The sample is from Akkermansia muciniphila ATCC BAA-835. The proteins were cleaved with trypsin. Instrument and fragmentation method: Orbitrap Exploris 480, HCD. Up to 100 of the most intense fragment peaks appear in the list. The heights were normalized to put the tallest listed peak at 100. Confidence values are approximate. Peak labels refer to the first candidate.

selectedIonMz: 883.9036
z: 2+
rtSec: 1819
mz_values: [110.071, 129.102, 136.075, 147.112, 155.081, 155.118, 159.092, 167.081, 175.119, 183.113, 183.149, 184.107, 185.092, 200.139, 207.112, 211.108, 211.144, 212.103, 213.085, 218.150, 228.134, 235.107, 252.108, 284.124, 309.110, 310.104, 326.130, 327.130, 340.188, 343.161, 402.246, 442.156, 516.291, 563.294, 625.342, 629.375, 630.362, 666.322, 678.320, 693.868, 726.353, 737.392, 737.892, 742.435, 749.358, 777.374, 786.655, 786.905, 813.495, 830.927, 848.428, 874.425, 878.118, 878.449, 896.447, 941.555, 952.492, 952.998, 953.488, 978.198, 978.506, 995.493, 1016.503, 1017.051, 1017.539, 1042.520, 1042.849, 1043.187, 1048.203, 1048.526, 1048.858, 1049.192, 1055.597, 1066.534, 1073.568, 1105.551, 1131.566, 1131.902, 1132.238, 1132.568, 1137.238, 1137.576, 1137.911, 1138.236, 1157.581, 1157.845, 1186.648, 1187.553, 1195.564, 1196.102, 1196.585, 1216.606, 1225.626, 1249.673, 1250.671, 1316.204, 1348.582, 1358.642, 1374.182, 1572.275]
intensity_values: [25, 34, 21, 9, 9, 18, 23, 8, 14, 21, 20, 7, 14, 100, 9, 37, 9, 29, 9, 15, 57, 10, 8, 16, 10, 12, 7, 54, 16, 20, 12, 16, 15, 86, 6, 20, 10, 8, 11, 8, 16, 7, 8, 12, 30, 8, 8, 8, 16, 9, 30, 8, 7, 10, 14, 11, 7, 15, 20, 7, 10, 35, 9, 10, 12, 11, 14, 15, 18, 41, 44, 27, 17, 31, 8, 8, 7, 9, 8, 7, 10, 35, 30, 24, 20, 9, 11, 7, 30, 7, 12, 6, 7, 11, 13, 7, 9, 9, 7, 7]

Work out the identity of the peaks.
175.119  y1
563.294  y4
678.320  y5
749.358  y6
848.428  y7
995.493  y8
1066.534  y9
1195.564  y10
1358.642  y11
235.107  b2
1048.526  y9-H2O
207.112  a2
284.124  internal ADP
136.075  imm. Y

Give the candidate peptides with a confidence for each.
YASSYEAFVADPQYR
Confidence: confident
Could also be: none close

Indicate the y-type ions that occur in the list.
y1, y4, y5, y6, y7, y8, y9, y10 and y11.

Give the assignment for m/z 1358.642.
Peak m/z 1358.642 -> y11: the last 11 residues (YEAFVADPQYR), charge 1+.